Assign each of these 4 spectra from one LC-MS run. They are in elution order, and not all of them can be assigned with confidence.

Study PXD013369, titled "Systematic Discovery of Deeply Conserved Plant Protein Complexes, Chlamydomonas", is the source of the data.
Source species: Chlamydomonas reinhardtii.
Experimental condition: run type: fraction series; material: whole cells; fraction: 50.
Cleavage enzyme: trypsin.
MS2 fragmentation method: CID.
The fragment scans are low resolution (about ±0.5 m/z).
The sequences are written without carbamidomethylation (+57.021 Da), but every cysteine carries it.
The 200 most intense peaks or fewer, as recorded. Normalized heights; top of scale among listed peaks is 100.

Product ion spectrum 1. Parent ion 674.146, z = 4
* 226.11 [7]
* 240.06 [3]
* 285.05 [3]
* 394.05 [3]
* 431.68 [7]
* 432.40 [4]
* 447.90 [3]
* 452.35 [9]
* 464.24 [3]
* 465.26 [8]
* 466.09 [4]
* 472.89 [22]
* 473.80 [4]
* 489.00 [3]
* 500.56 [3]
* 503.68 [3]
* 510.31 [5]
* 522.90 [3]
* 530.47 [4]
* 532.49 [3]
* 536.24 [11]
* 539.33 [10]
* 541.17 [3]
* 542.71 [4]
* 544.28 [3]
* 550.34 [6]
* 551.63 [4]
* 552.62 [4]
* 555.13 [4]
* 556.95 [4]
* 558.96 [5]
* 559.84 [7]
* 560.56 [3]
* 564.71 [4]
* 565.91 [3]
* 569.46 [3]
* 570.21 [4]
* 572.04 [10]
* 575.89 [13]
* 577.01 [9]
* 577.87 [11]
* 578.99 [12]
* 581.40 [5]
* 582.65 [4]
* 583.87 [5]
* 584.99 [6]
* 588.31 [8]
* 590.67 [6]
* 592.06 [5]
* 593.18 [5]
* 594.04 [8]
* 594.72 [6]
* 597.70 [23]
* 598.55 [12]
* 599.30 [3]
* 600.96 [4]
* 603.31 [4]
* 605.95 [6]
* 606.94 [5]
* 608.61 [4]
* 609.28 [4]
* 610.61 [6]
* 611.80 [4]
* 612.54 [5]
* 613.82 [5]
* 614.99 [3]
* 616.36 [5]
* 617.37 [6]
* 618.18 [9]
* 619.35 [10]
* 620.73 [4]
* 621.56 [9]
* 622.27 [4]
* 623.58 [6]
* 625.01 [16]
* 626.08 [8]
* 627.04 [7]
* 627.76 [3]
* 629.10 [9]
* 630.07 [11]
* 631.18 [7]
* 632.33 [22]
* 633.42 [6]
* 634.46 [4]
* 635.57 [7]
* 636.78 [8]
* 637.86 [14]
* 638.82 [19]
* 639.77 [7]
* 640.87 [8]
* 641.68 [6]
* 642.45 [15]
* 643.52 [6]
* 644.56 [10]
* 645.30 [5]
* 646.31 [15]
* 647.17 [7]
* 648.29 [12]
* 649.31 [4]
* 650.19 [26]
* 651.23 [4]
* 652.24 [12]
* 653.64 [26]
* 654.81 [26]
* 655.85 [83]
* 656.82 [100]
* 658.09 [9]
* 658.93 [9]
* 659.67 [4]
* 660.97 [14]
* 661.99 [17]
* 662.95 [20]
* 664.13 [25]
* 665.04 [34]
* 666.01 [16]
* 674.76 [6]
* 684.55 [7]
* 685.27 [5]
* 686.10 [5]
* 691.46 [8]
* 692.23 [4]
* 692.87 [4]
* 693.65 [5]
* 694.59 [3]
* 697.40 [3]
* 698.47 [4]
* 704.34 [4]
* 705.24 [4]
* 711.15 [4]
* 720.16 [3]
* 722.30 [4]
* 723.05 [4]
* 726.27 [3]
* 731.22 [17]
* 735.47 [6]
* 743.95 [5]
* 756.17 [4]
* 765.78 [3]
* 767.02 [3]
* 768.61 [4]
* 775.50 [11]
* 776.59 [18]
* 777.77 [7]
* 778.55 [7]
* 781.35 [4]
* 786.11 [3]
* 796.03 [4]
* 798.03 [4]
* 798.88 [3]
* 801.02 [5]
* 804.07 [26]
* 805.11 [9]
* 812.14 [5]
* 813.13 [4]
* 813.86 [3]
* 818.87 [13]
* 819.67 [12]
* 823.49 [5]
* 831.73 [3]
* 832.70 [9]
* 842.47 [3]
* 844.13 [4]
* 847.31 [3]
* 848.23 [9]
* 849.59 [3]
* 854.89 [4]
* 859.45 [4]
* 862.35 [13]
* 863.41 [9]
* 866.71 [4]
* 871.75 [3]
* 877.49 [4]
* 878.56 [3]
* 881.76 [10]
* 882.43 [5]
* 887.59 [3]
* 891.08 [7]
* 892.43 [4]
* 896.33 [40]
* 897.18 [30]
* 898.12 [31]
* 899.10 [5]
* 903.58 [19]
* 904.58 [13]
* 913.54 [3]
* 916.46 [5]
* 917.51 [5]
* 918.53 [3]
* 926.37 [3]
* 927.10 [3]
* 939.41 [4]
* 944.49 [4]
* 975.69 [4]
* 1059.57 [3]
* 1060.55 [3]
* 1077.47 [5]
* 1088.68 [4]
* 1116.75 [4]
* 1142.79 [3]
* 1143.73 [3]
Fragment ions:
- y9+, 862.35
- y16++, 776.59
- y19++, 896.33
- b5+, 465.26
- b9+, 775.50
- b10+, 903.58
- b10++, 452.35
- b13++, 572.04
- b18++, 804.07
- y14++ or y21+++, 664.13
- y9+ isotope, 863.41
- b10+ isotope, 904.58
Hits:
  PAAPKPAAAKPAAPQPAAPKPAAPKPGPK: probable, 90%
Chemical formula: C125H205N35O31
From protein: Uncharacterized protein (CHLRE_06g285401v5, A0A2K3DPX1)
Location: 149-177

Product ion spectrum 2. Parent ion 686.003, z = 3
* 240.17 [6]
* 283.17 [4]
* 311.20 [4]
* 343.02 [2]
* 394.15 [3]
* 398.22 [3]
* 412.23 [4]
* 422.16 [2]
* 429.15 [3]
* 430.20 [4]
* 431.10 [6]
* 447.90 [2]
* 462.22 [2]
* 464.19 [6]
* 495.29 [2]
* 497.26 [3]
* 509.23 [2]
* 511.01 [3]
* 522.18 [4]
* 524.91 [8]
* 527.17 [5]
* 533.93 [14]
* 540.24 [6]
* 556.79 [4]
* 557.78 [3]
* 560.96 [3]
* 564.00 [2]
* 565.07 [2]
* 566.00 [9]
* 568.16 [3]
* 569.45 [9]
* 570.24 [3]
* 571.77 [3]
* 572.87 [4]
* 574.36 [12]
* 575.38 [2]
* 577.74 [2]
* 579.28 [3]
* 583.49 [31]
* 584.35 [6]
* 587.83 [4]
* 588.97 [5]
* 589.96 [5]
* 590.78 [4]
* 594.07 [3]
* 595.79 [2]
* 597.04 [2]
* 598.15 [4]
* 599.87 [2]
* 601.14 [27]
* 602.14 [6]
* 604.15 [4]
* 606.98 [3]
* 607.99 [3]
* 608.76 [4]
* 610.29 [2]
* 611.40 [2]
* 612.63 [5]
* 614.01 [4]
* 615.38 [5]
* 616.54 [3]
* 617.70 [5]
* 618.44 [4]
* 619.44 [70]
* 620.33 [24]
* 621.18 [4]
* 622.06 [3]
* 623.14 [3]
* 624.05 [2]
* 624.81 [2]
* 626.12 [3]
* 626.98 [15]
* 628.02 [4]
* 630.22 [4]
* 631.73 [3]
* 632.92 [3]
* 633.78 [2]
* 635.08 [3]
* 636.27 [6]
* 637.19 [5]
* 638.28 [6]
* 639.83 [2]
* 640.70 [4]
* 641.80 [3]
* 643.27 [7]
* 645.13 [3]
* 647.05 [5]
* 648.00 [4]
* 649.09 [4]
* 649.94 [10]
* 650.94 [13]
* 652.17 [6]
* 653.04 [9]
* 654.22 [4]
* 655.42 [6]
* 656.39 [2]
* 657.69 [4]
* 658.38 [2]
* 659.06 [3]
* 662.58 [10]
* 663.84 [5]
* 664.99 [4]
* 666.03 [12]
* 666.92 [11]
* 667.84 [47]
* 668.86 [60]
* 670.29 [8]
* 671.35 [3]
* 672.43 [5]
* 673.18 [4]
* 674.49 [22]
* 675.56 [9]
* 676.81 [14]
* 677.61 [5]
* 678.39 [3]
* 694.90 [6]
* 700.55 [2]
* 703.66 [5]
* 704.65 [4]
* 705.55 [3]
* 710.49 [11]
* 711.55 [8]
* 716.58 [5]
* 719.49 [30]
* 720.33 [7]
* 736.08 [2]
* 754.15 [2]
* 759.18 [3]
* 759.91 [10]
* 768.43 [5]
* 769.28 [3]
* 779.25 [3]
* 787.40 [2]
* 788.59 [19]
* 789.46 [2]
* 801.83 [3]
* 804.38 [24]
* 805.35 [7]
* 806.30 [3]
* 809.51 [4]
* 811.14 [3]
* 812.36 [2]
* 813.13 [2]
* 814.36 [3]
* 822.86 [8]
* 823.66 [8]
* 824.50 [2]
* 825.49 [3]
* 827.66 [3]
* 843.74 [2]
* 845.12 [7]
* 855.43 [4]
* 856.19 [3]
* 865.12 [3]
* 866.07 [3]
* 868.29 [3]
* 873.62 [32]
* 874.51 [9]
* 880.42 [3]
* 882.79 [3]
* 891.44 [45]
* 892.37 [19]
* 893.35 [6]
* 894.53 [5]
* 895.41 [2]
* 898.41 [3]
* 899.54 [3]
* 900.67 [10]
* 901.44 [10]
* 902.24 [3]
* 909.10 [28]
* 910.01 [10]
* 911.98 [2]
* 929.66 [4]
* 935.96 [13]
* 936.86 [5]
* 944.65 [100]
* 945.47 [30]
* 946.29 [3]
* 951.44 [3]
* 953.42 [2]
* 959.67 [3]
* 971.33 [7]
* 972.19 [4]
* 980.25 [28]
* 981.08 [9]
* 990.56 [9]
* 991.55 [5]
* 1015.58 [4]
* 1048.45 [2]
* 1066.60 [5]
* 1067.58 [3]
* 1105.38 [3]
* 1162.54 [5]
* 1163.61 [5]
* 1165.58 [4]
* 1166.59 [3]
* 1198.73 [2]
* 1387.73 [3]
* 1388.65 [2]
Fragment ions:
- y6+, 619.44
- y8+, 804.38
- y9+, 891.44
- y10+, 990.56
- y12+, 1162.54
- y14+, 1387.73
- y17++, 873.62
- y18++, 909.10
- y19++, 944.65
- y20++, 980.25
- b3+, 240.17
- b4+, 311.20
- b5+, 412.23
- b6+, 540.24
- b10+, 951.44
- b11+, 1066.60
- b11++, 533.93
- b12+, 1165.58
- b12++, 583.49
- b13++, 626.98
- b15++, 719.49
- b12-H2O++, 574.36
- b15-H2O++, 710.49
- y6+ isotope, 620.33
- y8+ isotope, 805.35
- y9+ isotope, 892.37
- y10+ isotope, 991.55
- b11+ isotope, 1067.58
- b12+ isotope, 1166.59
- y14+ isotope, 1388.65
Hits:
  PAAATKEPQGDVSNAPSNSSK: secure, 99%
Chemical formula: C84H138N26O34
From protein: HTH La-type RNA-binding domain-containing protein (CHLRE_10g441200v5, A0A2K3DAI3)
Location: 83-103

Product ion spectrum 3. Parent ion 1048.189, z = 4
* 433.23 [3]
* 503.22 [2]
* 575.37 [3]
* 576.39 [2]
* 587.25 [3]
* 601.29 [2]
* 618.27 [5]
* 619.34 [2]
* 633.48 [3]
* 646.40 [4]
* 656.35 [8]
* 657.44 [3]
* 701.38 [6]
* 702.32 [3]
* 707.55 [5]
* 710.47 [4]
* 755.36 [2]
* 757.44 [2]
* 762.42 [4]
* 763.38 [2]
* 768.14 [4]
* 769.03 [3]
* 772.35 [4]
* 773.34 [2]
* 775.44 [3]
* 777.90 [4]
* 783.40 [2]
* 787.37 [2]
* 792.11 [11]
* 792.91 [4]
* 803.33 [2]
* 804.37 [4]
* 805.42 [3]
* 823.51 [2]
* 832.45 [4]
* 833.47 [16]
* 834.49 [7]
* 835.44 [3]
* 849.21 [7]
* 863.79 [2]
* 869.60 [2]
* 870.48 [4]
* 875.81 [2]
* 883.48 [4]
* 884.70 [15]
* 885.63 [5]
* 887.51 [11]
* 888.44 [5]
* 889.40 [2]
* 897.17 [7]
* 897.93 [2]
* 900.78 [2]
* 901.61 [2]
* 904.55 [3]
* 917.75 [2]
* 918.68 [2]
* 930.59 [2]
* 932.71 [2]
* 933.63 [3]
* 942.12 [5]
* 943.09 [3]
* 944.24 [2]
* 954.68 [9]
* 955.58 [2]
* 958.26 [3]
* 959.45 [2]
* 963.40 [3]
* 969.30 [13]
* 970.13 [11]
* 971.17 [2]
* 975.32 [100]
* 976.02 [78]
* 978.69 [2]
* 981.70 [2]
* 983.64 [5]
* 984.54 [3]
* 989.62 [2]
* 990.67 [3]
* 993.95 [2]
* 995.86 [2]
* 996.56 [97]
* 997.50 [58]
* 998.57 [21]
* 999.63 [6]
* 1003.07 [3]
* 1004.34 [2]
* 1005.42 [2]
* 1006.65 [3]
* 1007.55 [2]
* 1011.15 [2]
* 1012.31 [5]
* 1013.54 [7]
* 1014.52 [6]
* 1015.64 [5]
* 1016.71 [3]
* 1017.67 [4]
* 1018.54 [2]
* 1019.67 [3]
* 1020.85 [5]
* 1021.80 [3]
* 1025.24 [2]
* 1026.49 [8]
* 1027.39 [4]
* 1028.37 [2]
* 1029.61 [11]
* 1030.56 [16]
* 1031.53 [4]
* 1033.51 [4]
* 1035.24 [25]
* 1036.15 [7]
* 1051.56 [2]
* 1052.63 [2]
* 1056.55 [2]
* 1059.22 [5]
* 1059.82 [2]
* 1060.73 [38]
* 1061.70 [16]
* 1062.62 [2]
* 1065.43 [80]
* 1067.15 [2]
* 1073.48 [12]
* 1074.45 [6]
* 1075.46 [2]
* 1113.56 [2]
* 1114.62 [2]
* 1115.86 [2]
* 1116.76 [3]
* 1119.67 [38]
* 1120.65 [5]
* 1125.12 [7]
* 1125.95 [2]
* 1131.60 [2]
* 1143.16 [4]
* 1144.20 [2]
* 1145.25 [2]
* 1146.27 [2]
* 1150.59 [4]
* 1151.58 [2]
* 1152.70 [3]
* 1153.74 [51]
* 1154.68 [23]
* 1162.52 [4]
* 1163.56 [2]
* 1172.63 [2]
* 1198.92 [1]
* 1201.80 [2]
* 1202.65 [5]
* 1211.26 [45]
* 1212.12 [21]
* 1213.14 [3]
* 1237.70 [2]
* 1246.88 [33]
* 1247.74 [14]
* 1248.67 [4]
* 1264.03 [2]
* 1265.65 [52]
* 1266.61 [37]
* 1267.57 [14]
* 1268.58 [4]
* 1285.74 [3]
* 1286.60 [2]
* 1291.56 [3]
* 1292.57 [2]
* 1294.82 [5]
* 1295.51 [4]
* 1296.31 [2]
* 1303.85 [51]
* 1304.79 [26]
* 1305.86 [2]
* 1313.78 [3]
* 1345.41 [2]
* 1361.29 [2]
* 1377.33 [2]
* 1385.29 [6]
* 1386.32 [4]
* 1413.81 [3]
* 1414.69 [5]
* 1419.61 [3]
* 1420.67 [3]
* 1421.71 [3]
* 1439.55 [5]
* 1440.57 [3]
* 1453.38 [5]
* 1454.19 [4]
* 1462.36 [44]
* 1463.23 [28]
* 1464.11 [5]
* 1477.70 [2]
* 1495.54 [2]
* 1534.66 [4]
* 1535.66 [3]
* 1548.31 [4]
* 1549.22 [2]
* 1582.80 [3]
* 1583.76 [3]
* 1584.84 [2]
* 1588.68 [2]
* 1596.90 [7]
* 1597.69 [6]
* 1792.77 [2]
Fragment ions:
- y6+, 575.37
- y8+, 775.44
- y9+, 904.55
- y10+, 1033.51
- y11+, 1162.52
- y12+, 1291.56
- y15+, 1534.66
- y18++, 954.68
- y20++, 1060.73
- y22++, 1153.74
- y23++, 1211.26
- y24++, 1246.88
- y25++, 1303.85
- y28++, 1462.36
- y28+++, 975.32
- b6+, 762.42
- b7+, 833.47
- b8+, 996.56
- b10+, 1150.59
- b11+, 1265.65
- b13+, 1419.61
- b14+, 1582.80
- b14++, 792.11
- b16++, 884.70
- b19++, 1035.24
- y9-NH3+, 887.51
- y28-H2O+++, 969.30
- y6+ isotope, 576.39
- b6+ isotope, 763.38
- b7+ isotope, 834.49
- y9-NH3+ isotope, 888.44
- b8+ isotope, 997.50
- b10+ isotope, 1151.58
- y11+ isotope, 1163.56
- b11+ isotope, 1266.61
- y12+ isotope, 1292.57
- y15+ isotope, 1535.66
- b14+ isotope, 1583.76
Hits:
  ITDREFAYPGDPGYNADGEPDDEEGGEEEEEEAGGKEGK picked at isotope +2: probable, 95%
Chemical formula: C174H251N45O76
From protein: non-specific serine/threonine protein kinase (CHLRE_11g467568v5, A0A2K3D7A2)
Location: 245-283

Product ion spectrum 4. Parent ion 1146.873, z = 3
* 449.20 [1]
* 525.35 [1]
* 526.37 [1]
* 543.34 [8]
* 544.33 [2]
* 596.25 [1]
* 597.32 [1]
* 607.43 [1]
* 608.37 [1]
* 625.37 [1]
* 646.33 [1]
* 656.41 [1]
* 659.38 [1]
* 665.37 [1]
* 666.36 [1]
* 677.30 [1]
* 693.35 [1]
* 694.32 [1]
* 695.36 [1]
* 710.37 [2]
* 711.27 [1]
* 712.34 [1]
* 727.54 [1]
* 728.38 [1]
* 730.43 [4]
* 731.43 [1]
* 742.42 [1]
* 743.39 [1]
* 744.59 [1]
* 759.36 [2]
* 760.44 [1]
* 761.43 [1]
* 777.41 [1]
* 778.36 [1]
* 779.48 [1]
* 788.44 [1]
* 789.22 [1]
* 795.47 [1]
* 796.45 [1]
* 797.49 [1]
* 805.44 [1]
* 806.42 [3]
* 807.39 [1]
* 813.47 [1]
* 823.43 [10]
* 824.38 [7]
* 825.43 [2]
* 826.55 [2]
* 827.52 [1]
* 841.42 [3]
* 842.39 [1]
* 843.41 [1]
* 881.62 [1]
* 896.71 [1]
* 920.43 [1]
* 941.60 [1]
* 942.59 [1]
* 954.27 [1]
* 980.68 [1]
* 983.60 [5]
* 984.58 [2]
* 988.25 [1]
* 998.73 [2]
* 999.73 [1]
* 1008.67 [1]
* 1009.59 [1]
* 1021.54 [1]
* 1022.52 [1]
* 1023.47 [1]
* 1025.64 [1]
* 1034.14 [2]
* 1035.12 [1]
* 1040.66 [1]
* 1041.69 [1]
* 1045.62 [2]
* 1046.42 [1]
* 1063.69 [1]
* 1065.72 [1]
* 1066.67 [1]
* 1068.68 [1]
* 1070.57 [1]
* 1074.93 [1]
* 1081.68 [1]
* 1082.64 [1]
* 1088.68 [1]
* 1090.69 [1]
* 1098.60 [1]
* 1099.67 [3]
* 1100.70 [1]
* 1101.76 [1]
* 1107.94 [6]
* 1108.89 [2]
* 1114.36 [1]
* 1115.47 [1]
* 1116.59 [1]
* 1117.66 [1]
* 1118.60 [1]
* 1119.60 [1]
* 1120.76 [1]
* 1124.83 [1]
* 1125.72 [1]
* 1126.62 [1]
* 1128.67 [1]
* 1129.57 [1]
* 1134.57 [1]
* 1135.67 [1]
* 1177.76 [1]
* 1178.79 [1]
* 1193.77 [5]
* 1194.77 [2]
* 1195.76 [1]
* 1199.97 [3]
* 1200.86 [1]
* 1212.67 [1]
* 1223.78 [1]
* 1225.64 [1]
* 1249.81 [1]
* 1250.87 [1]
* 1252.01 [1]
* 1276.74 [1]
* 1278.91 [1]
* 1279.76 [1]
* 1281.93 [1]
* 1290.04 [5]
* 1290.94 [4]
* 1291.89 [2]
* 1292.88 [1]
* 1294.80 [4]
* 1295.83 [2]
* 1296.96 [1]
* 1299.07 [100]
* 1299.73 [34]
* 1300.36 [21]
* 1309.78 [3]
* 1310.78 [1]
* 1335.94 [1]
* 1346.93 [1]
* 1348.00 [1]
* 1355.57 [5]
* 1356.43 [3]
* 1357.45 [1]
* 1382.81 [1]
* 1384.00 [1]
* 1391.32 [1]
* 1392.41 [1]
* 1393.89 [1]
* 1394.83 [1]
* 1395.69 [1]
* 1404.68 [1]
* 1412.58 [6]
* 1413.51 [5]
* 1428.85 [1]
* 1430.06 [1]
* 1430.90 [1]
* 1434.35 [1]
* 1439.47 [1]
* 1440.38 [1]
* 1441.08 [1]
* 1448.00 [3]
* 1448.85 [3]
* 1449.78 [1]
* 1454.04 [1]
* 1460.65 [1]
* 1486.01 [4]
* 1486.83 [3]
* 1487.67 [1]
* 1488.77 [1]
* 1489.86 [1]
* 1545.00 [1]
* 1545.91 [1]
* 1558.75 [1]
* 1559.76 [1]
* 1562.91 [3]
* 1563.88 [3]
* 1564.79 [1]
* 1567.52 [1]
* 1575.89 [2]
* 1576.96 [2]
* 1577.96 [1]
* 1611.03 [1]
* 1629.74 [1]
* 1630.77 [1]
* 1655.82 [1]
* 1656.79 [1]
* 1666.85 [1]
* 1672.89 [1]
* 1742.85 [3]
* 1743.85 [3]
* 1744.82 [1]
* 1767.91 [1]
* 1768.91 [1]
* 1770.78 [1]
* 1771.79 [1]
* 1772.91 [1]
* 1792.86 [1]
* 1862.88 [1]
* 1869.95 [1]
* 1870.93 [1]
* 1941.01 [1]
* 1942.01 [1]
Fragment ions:
- y5+, 543.34
- y15+, 1575.89
- y19++, 1034.14
- y22++, 1199.97
- y24++, 1299.07
- y26++, 1412.58
- y27++, 1486.01
- b7+, 841.42
- b26++, 1448.00
- b7-H2O+ or b14++, 823.43
- y5+ isotope, 544.33
- b7+ isotope, 842.39
- y15+ isotope, 1576.96
Hits:
  ESSYM[Oxidation]NIPTIAFCDTDSPLTHVDVAIPANNK picked at isotope +2: uncertain, 60%
  ESSYM[Oxidation]N[Deamidated]IPTIAFCDTDSPLTHVDVAIPANNK picked at isotope +1: outside chance, 20%
The extra dalton could be deamidation or an isotope peak.